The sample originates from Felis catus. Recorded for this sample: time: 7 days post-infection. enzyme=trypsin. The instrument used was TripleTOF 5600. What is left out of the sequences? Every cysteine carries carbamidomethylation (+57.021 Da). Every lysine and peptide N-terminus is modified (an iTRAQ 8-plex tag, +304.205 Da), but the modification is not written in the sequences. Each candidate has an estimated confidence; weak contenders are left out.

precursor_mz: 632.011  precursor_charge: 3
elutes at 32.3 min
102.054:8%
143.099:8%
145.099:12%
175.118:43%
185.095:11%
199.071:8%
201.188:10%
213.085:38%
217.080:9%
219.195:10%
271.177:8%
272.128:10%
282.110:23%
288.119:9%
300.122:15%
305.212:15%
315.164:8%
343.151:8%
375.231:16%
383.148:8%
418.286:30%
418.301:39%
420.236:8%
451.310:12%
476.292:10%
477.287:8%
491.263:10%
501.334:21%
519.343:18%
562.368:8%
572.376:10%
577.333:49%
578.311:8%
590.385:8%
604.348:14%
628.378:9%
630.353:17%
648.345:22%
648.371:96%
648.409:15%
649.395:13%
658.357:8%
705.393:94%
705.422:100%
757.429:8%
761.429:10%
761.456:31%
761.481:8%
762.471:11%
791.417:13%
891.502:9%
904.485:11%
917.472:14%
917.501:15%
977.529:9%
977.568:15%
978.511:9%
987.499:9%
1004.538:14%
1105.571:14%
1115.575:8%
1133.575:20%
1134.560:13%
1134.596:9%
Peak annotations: 705.422 [b4], 648.371 [y6], 577.333 [y5], 175.118 [y1], 418.301 [b1], 761.456 [y7], 282.110 [internal PDS-18], 501.334 [b2-18], 1133.575 [b8], 519.343 [b2], 630.353 [y6-18], 375.231 [y3], 305.212 [intact tag], 917.501 [b6], 300.122 [internal PDS], 1105.571 [a8], 1004.538 [b7], 572.376 [b3-18], 476.292 [y4], 977.529 [y9], 288.119 [internal TAD], 271.177 [y2-17], 590.385 [b3], 102.054 [Imm-E], 1115.575 [b8-18]
Suggested sequence: LTADPDSEIATTSLR - 99%
PTMs: only the fixed ones
Monoisotopic mass: 1892.9998 Da
Matched intensity: 53%
Neutral mass: 1893.011 Da
Residues whose order the peaks leave open: P5-D6, S13-L14